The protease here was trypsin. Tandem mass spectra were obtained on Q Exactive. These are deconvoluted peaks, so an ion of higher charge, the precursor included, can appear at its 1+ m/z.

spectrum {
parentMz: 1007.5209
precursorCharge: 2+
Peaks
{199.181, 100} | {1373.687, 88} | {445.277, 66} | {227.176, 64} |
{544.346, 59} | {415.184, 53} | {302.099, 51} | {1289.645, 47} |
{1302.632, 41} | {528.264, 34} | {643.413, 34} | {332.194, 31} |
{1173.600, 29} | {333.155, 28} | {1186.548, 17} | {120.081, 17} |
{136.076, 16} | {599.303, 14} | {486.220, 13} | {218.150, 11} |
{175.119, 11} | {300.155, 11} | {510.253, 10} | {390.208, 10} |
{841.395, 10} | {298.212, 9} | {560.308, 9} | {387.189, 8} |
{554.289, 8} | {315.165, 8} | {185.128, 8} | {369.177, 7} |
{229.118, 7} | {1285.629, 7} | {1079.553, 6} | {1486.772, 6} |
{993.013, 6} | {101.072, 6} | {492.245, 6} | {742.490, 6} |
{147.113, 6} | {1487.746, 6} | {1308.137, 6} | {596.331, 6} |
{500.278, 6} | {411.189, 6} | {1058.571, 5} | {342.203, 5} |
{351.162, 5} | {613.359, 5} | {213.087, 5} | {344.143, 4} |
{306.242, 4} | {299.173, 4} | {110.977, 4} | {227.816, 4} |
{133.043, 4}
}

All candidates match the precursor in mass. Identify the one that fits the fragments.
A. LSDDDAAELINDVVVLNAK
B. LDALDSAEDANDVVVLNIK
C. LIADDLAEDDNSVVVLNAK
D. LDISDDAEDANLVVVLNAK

LIADDLAEDDNSVVVLNAK, option C.

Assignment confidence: high, 99%
Interpreted peaks: y1 +K = 147.113; y2 +A = 218.150; y3 +N = 332.194; y4 +L = 445.277; y5 +V = 544.346; y6 +V = 643.413; y7 +V = 742.490; y10 +DNS = 1058.571; y11 +D = 1173.600; y12 +E = 1302.632; y13 +A = 1373.687; y14 +L = 1486.772; b2 +LI = 227.176; b3 +A = 298.212; b5 +DD = 528.264; y3-NH3 = 315.165; y12-NH3 = 1285.629; b5-H2O = 510.253; a2 = 199.181; int IA = 185.128; int DL = 229.118; int LNA = 299.173; int IAD = 300.155; int ADD = 302.099; int DDL = 344.143; int IADD = 415.184